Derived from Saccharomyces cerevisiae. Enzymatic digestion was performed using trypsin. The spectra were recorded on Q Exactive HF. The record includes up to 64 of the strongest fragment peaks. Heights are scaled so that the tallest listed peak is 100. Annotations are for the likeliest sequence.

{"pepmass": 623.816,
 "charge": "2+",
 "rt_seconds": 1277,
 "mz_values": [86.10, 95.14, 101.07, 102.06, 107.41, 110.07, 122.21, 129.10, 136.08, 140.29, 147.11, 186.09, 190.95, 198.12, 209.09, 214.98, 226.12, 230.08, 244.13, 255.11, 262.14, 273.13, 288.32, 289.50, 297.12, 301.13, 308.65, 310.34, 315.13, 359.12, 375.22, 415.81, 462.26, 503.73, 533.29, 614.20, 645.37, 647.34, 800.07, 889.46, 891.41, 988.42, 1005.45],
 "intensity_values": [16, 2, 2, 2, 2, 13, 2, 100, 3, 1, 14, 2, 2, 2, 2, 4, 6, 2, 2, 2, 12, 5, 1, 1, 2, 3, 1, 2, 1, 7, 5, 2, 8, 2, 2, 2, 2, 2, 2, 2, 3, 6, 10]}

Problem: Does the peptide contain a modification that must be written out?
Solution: No, there is none to report.

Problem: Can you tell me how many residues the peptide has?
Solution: 11 residues in total.

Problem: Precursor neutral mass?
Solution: 1245.617 Da, where the mass equals 2 times (m/z − 1.00728).

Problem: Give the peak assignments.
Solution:
ion	m/z
y_1+ +K	147.11
y_2+ +D	262.14
y_3+ +L	375.22
y_4+ +S	462.26
y_5+ +A	533.29
y_6+ +N	647.34
y_8+ +DE	891.41
y_9+ +N	1005.45
y_1-H2O+	129.10
y_2-H2O+	244.13
y_9-NH3+	988.42
internal ENA-H2O	297.12
internal ENA	315.13
internal NDE	359.12
immonium L/I	86.10
immonium E	102.06

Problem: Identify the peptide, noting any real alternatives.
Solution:
- LKNDENASLDK: high